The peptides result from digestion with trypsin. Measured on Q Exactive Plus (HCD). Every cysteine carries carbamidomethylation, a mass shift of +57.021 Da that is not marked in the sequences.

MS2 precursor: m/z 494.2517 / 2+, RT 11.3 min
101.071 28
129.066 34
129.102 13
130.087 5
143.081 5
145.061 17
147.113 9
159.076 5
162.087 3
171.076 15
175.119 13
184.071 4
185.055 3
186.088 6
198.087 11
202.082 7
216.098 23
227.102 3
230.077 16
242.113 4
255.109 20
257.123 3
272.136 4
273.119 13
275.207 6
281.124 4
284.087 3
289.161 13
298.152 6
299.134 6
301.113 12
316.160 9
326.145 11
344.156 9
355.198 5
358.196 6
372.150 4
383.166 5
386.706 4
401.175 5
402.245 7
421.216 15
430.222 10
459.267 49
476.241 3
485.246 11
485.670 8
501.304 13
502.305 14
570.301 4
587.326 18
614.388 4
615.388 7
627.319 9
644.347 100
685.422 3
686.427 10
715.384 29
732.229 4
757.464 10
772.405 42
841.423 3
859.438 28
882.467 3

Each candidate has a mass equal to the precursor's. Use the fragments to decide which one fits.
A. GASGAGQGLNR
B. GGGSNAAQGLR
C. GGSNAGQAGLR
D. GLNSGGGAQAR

A fits best. The counts of b and y ions that match are 17 for A, 1 for B, 2 for C and 1 for D.

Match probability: 0.99
Assigned peaks: 175.119: y1 | 289.161: y2 | 402.245: y3 | 459.267: y4 | 587.326: y5 | 644.347: y6 | 715.384: y7 | 358.196: y7^2 | 772.405: y8 | 386.706: y8^2 | 859.438: y9 | 430.222: y9^2 | 129.066: b2 | 216.098: b3 | 273.119: b4 | 344.156: b5 | 401.175: b6 | 272.136: y2-17 | 570.301: y5-17 | 627.319: y6-17 | 841.423: y9-18 | 421.216: y9-18^2 | 198.087: b3-18 | 255.109: b4-18 | 326.145: b5-18 | 383.166: b6-18 | 101.071: a2 | 316.160: a5 | 485.246: precursor-18^2 | 145.061: SG internal | 159.076: AS internal | 186.088: GQ internal | 257.123: AGQ internal
Likely co-fragmented peptide: NDAALPEKK [z=2] - 147.113: y1 | 230.077: b2 | 275.207: y2 | 301.113: b3 | 372.150: b4 | 501.304: y4 | 614.388: y5 | 685.422: y6